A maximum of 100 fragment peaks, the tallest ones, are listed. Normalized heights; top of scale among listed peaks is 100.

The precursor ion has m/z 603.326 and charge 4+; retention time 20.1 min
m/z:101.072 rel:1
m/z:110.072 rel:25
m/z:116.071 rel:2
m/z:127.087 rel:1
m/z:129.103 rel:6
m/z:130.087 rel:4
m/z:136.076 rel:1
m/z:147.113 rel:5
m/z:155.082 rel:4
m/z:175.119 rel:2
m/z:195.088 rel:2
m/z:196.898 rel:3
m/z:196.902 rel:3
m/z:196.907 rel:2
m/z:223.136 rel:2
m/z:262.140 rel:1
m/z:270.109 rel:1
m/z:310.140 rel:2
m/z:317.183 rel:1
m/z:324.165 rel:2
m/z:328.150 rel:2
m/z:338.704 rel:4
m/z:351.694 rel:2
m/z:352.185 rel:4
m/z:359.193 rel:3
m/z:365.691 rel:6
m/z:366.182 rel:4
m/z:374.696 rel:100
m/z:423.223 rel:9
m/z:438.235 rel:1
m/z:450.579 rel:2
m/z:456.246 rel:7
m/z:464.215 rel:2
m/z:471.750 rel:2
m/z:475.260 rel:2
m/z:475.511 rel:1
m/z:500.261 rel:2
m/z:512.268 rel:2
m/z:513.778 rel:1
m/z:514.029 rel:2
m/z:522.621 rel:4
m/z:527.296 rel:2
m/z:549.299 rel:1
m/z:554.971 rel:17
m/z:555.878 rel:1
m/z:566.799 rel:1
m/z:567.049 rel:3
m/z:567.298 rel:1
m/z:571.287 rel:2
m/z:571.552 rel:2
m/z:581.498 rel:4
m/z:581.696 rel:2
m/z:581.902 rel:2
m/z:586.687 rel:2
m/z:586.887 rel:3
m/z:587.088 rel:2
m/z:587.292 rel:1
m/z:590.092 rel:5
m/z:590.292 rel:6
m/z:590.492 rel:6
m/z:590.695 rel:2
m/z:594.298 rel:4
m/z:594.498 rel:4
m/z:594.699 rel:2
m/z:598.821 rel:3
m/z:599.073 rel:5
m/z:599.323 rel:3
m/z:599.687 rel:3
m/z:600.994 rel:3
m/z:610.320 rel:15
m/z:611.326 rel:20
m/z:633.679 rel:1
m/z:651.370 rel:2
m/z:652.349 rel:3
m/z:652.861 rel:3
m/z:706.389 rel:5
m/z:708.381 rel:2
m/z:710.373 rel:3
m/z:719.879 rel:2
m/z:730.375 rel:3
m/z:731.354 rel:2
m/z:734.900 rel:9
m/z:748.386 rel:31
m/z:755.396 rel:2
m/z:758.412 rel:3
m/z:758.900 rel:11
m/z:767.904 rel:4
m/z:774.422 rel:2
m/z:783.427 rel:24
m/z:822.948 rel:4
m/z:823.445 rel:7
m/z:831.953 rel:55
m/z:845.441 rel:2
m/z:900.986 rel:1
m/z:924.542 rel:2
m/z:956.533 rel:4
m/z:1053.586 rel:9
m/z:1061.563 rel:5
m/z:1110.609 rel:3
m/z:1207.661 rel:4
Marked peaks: 147.113 is y1, 262.140 is y2, 359.193 is y3, 456.246 is y4, 610.320 is y6, 1061.563 is y10, 706.389 is y13++, 734.900 is y14++, 783.427 is y15++, 522.621 is y15+++, 831.953 is y16++, 554.971 is y16+++, 758.412 is y22+++, 195.088 is b2, 317.183 is b6++, 748.386 is b7, 374.696 is b7++, 845.441 is b8, 423.223 is b8++, 471.750 is b9++, 500.261 is b10++, 450.579 is b13+++, 900.986 is b17++, 600.994 is b17+++, 652.349 is b19+++, 755.396 is b22+++, 129.103 is y1-H2O, 130.087 is y1-NH3, 438.235 is y4-H2O, 774.422 is y15-H2O++, 822.948 is y16-H2O++, 823.445 is y16-NH3++, 730.375 is b7-H2O, 731.354 is b7-NH3, 365.691 is b7-H2O++, 366.182 is b7-NH3++, 598.821 is parent-H2O++++, 599.073 is parent-NH3++++, 127.087 is internal PG-CO, 155.082 is internal PG, 270.109 is internal PGD, 310.140 is internal DPP, 464.215 is internal PGDPP, 110.072 is imm H, 599.323 is parent-NH3++++ 13C
Peptide candidates:
* HGRKPGDPPGPPRPPKEPGPPDK (confidence 99%)
Elemental formula: C107H168N34O30 | Explained intensity: 70% | Bonds covered: 13 of 22 | Species: Homo sapiens | Order not fixed by the main ion series: R3-G6, P11-R13, P14-E17, P18-G19

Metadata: The sample comes from Homo sapiens. The study maps arginine methylation sites across the human proteome in HEK293 cells. Methyl-arginine peptides were enriched from lysates prepared with guanidine hydrochloride or RIPA buffer in two experiments, each fractionated into 14 fractions. SILAC experiments compared knockdown of PRMT1, PRMT4 or PRMT5, or treatment with an EPZ PRMT inhibitor, against control cells at proteome and methyl-peptide level. Sample conditions: strain: HEK293; material: cells; fraction: 08. Protein cleavage by trypsin. Peptides were fragmented with HCD.